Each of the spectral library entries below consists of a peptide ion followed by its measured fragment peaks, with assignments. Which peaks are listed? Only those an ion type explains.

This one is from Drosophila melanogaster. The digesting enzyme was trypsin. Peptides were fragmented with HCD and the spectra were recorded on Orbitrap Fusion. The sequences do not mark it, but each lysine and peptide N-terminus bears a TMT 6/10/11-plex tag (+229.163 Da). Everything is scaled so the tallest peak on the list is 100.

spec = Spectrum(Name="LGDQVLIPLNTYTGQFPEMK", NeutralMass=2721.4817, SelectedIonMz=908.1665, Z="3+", productMz=[120.081, 136.076, 159.076, 183.149, 186.087, 198.087, 199.108, 211.144, 216.098, 227.102, 230.170, 237.123, 265.118, 287.135, 325.187, 333.155, 343.254, 367.209, 376.275, 400.275, 426.234, 434.203, 440.743, 507.316, 515.302, 589.298, 615.366, 618.348, 636.359, 643.361, 714.435, 715.401, 733.412, 742.429, 827.519, 855.514, 880.480, 940.603, 968.598, 991.513, 1008.539, 1065.560, 1166.608, 1178.735, 1329.672], relInt=[2, 6, 2, 11, 3, 2, 3, 11, 5, 5, 15, 4, 4, 5, 17, 3, 4, 8, 20, 2, 10, 2, 2, 27, 28, 2, 3, 2, 12, 32, 13, 2, 100, 58, 10, 93, 22, 9, 78, 2, 2, 10, 8, 3, 2], ann=["imm F", "imm Y", "internal TG", "internal IP-28", "internal GQ", "internal NT-18", "internal PE-28", "internal IP", "internal NT", "internal PE", "tag ion", "internal TY-28", "internal TY", "internal TGQ", "internal PLN", "internal GQF", "b1", "y4^2", "y1", "b2", "internal PLNT", "internal TGQF", "y5^2", "y2", "b3", "internal PLNTY", "a4", "y3-18", "y3", "b4", "a5", "y4-18", "y4", "b5", "a6", "b6", "y5", "a7", "b7", "y6-17", "y6", "y7", "y8", "b9", "y9"])
Chance of being right: 99%